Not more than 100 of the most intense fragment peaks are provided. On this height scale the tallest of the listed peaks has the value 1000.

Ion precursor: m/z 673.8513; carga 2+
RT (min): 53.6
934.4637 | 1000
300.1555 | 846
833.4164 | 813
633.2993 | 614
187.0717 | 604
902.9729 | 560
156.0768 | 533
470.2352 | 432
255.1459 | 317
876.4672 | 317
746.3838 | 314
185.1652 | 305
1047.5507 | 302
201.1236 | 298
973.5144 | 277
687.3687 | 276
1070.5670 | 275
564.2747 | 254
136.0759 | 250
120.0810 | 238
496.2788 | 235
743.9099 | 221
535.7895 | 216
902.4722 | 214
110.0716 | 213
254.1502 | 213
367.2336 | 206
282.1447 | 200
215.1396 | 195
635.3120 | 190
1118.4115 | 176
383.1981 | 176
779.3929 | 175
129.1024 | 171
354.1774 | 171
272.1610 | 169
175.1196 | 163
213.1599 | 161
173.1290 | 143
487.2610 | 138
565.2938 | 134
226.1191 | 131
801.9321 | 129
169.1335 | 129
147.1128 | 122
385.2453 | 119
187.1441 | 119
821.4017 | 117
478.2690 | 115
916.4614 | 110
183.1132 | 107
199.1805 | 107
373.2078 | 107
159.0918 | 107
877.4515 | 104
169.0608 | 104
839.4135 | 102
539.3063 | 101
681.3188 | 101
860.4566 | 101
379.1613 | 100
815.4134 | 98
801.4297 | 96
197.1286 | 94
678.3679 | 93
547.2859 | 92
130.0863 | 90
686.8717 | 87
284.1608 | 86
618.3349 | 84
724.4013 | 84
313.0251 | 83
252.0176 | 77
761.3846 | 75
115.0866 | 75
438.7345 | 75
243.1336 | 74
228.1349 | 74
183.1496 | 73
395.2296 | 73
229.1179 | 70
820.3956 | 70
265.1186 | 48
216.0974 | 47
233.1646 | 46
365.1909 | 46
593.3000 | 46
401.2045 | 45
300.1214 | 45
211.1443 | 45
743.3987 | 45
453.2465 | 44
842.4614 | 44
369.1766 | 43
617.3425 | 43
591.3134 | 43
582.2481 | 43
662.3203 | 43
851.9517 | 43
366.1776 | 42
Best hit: EGLLTSLYSQVH
Probability correct: 0.99
Modifications: none
Elemental formula: C60H95N15O20
Backbone bonds with an ion: 9 of 11
Protein match: Mediator of RNA polymerase II transcription subunit 12 (MED12, Q93074)
Location: 1497-1508
Taxon: Homo sapiens
Marked peaks: y1+ = 156.0768, y2+ = 255.1459, y4+ = 470.2352, y5+ = 633.2993, y6+ = 746.3838, y7+ = 833.4164, y8+ = 934.4637, y9+ = 1047.5507, b2+ = 187.0717, b3+ = 300.1555, y3-H2O+ = 365.1909, y3-NH3+ = 366.1776, y8-H2O+ = 916.4614, b2-H2O+ = 169.0608, b3-H2O+ = 282.1447, b4-H2O+ = 395.2296, b5-H2O+ = 496.2788, a3+ = 272.1610, internal SL-CO = 173.1290, internal SL-H2O = 183.1132, internal LT-CO = 187.1441, internal LT-H2O = 197.1286, internal SL = 201.1236, internal LT = 215.1396, internal SQ = 216.0974, internal QV = 228.1349, internal YSQ = 379.1613, internal GLLT = 385.2453, imm H = 110.0716, imm Y = 136.0759

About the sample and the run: Derived from Homo sapiens. Fragmentation technique: HCD.